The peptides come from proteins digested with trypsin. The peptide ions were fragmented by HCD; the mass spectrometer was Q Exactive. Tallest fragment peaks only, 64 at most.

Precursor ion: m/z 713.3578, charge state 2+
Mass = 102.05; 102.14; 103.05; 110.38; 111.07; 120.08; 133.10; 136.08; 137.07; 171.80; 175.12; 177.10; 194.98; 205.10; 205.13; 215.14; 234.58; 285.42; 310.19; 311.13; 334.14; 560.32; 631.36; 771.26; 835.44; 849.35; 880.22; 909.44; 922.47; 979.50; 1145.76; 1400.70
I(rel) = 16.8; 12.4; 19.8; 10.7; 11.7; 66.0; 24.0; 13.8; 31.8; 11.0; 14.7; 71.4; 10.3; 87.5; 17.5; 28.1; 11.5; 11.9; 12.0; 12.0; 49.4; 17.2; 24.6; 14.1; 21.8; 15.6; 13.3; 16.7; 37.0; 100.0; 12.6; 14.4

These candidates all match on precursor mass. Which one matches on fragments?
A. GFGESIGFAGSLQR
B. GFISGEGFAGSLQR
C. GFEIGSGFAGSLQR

C = GFEIGSGFAGSLQR. b and y ions with a match: 5 for A, 5 for B and 8 for C.

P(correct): 99%
Annotated peaks: 175.12 -> y1, 560.32 -> y5, 631.36 -> y6, 835.44 -> y8, 922.47 -> y9, 979.50 -> y10, 205.10 -> b2, 334.14 -> b3, 177.10 -> a2, 102.05 -> imm(E), 120.08 -> imm(F)